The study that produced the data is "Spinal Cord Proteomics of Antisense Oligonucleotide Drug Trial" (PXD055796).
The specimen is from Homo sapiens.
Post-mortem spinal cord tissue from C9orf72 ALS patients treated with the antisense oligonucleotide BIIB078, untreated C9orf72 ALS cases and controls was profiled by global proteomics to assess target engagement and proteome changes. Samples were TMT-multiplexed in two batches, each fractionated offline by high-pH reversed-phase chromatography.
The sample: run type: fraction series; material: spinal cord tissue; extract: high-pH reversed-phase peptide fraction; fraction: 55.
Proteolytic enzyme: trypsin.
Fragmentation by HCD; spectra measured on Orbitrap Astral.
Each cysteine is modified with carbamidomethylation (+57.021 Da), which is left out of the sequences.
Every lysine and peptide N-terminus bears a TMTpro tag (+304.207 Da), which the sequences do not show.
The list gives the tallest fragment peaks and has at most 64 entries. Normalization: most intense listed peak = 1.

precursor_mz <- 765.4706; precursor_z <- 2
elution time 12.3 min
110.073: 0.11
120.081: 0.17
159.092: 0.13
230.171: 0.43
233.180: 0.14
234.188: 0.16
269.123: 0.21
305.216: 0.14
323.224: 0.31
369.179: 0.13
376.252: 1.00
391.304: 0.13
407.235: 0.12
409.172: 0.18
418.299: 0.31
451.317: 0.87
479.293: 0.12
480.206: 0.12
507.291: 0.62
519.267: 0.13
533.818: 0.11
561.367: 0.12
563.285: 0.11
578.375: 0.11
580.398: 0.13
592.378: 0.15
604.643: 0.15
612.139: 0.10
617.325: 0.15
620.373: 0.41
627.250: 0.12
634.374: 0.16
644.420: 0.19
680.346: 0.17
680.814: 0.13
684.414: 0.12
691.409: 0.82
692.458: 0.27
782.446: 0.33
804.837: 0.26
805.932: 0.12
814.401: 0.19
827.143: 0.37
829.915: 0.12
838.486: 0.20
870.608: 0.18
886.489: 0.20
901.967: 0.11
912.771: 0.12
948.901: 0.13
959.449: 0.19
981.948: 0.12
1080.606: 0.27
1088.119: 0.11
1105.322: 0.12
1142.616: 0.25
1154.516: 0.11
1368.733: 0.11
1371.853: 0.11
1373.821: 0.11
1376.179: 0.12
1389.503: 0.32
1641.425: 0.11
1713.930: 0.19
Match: AMLAFLQK (confidence 95%)
Formula: C59[13C]14H122N12[15N]4O16S; Monoisotopic mass: 1528.9297 Da; Error: -2.0 ppm; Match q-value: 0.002; Protein match: Platelet-activating factor acetylhydrolase 2, cytoplasmic (PAFAH2, Q99487); Order not shown by the fragments: L6-Q7
Peak identities: 451.317 [y1]; 692.458 [y3]; 376.252 [b1]; 507.291 [b2]; 620.373 [b3]; 691.409 [b4]; 838.486 [b5]; 561.367 [y2-H2O]; 479.293 [a2]; 592.378 [a3]; 120.081 [F immonium]